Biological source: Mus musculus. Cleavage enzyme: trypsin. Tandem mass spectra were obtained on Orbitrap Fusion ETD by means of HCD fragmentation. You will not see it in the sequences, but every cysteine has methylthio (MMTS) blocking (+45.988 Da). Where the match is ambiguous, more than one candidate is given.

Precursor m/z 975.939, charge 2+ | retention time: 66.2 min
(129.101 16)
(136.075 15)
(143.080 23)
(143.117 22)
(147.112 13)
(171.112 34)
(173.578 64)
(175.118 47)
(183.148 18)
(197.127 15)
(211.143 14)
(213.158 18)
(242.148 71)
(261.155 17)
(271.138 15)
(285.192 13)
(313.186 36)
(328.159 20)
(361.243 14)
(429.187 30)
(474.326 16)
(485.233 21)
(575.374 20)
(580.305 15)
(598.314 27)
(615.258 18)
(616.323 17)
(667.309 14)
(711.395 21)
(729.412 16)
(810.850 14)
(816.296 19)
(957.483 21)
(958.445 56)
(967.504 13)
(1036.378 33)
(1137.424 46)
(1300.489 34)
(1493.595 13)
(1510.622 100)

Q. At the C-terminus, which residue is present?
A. Lysine [K].

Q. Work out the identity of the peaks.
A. y1+ (147.112) | y2+ (261.155) | y6+ (816.296) | y8+ (1036.378) | y9+ (1137.424) | y10+ (1300.489) | y12+ (1510.622) | b2+ (171.112) | b3+ (242.148) | b4+ (313.186) | y1-H2O+ (129.101) | y12-NH3+ (1493.595) | a2+ (143.117) | a4+ (285.192) | int(AA) (143.080) | int(PL-CO) (183.148) | int(PL) (211.143) | int(AAQ) (271.138) | imm(Y) (136.075)

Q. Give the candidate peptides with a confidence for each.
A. GIAAQPLYTGYCNYENK [99%]